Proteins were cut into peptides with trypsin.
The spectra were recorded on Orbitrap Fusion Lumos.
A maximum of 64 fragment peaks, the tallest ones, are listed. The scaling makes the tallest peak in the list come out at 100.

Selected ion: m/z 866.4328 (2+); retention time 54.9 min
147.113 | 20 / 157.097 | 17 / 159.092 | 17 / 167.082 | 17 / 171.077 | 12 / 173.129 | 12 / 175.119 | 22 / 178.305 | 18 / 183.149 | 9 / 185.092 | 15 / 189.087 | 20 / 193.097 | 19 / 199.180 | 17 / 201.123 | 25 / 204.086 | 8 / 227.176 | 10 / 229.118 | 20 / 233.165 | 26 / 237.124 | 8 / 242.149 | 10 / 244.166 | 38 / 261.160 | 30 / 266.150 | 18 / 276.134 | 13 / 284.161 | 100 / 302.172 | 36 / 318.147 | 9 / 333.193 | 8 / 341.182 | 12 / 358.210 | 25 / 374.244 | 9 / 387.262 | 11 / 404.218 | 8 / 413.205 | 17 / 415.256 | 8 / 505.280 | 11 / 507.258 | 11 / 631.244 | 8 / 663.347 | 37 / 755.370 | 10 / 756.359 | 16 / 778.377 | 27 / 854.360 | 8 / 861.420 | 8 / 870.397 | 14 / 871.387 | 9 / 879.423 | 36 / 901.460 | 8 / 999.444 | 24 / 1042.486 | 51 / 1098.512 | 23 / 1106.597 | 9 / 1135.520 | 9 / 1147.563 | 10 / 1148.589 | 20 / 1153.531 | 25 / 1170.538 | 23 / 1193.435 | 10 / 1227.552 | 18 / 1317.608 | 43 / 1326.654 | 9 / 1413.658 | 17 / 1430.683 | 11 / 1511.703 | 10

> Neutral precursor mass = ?
Taking the proton mass 1.00728 off the m/z and then multiplying by 2 gives 1730.851 Da.

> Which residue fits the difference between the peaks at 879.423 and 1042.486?
A residue mass of 163.063, that of tyrosine (Y), matches the observed gap of 163.063.

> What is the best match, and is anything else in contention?
1) TSLLFQYTDGTFNPK [almost certain, 99%]

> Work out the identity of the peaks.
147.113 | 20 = y1+ / 157.097 | 17 = ? / 159.092 | 17 = ? / 167.082 | 17 = ? / 171.077 | 12 = b2-H2O+ / 173.129 | 12 = int(SL-CO) / 175.119 | 22 = ? / 178.305 | 18 = ? / 183.149 | 9 = ? / 185.092 | 15 = ? / 189.087 | 20 = b2+ / 193.097 | 19 = ? / 199.180 | 17 = int(LL-CO) / 201.123 | 25 = int(SL) / 204.086 | 8 = ? / 227.176 | 10 = int(LL) / 229.118 | 20 = ? / 233.165 | 26 = int(LF-CO) / 237.124 | 8 = ? / 242.149 | 10 = ? / 244.166 | 38 = y2+ / 261.160 | 30 = int(LF) / 266.150 | 18 = ? / 276.134 | 13 = int(FQ) / 284.161 | 100 = b3-H2O+ / 302.172 | 36 = b3+ / 318.147 | 9 = ? / 333.193 | 8 = ? / 341.182 | 12 = y3-NH3+ / 358.210 | 25 = y3+ / 374.244 | 9 = int(LLF) / 387.262 | 11 = a4+ / 404.218 | 8 = ? / 413.205 | 17 = ? / 415.256 | 8 = b4+ / 505.280 | 11 = y4+ / 507.258 | 11 = ? / 631.244 | 8 = ? / 663.347 | 37 = y6+ / 755.370 | 10 = ? / 756.359 | 16 = ? / 778.377 | 27 = y7+ / 854.360 | 8 = ? / 861.420 | 8 = ? / 870.397 | 14 = ? / 871.387 | 9 = ? / 879.423 | 36 = y8+ / 901.460 | 8 = ? / 999.444 | 24 = ? / 1042.486 | 51 = y9+ / 1098.512 | 23 = ? / 1106.597 | 9 = ? / 1135.520 | 9 = ? / 1147.563 | 10 = ? / 1148.589 | 20 = ? / 1153.531 | 25 = ? / 1170.538 | 23 = y10+ / 1193.435 | 10 = ? / 1227.552 | 18 = ? / 1317.608 | 43 = y11+ / 1326.654 | 9 = ? / 1413.658 | 17 = y12-NH3+ / 1430.683 | 11 = ? / 1511.703 | 10 = ?

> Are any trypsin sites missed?
It has none.